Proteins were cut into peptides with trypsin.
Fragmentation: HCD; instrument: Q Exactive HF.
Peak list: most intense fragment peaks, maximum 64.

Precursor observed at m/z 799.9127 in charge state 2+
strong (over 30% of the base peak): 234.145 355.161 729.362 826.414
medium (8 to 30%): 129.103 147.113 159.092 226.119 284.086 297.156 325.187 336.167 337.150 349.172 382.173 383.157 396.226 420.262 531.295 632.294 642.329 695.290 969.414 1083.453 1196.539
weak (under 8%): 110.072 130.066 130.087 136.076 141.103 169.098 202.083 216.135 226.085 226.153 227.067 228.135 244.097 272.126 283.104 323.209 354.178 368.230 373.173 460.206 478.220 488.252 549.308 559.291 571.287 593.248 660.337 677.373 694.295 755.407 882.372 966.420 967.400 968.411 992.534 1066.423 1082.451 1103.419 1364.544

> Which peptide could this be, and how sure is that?
APQVYTIPPPKEQM, confident, 99%

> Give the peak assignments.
[(729.362, "y6"), (826.414, "y7"), (169.098, "b2"), (297.156, "b3"), (396.226, "b4"), (559.291, "b5"), (660.337, "b6"), (642.329, "b6-18"), (755.407, "b7-18"), (141.103, "a2"), (368.230, "a4"), (531.295, "a5"), (323.209, "PPK internal"), (325.187, "PQV internal"), (420.262, "PPPK internal"), (488.252, "PQVY internal"), (549.308, "PPPKE internal"), (136.076, "Imm-Y")]

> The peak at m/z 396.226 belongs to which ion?
Peak at m/z 396.226, assigned b4: the first 4 residues (APQV), charge 1+.